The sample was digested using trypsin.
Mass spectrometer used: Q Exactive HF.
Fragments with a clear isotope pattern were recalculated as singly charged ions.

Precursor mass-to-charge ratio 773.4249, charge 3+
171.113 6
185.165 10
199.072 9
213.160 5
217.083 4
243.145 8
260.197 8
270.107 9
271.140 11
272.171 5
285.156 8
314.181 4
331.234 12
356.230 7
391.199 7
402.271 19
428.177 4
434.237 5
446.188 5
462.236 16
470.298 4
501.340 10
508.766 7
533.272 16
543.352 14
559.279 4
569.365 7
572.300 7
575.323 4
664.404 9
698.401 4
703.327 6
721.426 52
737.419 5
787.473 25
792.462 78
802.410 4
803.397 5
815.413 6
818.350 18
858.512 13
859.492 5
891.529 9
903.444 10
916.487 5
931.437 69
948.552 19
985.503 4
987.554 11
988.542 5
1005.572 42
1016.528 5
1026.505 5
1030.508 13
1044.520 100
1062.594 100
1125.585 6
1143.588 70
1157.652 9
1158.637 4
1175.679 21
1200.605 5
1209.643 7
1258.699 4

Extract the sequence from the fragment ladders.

Precursor: m/z 773.4249; charge: 3+; neutral mass: 2317.253 Da.

y series, read from the C-terminus, starting from water plus a proton (19.018):
y2 260.197: +241.179 = possibly K + L/I (order not shown)
y3 331.234: +71.037 = A
y4 402.271: +71.037 = A
y5 501.340: +99.069 = V
y6 664.404: +163.064 = Y
y7 721.426: +57.022 = G
y8 792.462: +71.036 = A
y9 891.529: +99.067 = V
y10 948.552: +57.023 = G
y11 1005.572: +57.020 = G
y12 1062.594: +57.022 = G
y13 1175.679: +113.085 = L/I
Taking the last y ion from MH+ leaves 1142.58 = a gap (residues unknown)

b fragments, read from the N-terminus, starting with one proton (1.007):
b? 446.188: +445.181 = a gap (residues unknown)
b? 703.327: +257.139 = possibly E + K, or R + T (order not shown)
b? 818.350: +115.023 = D
b? 931.437: +113.087 = L/I
b? 1044.520: +113.083 = L/I
b? 1143.588: +99.068 = V

These steps get as far as [445.181][257.139]DLLVLGGGVAGYVAA[241.179], leaving the gaps open. Any L could be I.

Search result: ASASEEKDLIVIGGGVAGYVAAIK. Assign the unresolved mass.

ASASE accounts for the 445.181 gap (calc. 445.181).
EK accounts for the 257.139 gap (calc. 257.138).
IK accounts for the 241.179 gap (calc. 241.179).
Calculated mass 2317.253 Da; observed 2317.253 Da.

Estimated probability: 0.99
Ions assigned:
  171.11 internal IG
  185.17 internal IV-CO
  199.07 internal SE-H2O
  213.16 internal IV
  217.08 internal SE
  260.20 y2
  271.14 internal GGGV
  285.16 internal IGGG
  331.23 y3
  391.20 internal VAGY
  402.27 y4
  428.18 b5-H2O
  446.19 b5
  470.30 internal KDLI
  501.34 y5
  572.30 b11 2+
  664.40 y6
  703.33 b7
  721.43 y7
  792.46 y8
  818.35 b8
  891.53 y9
  903.44 a9
  931.44 b9
  948.55 y10
  988.54 y11-NH3
  1005.57 y11
  1016.53 a10
  1026.51 b10-H2O
  1044.52 b10
  1062.59 y12
  1125.59 b11-H2O
  1143.59 b11
  1175.68 y13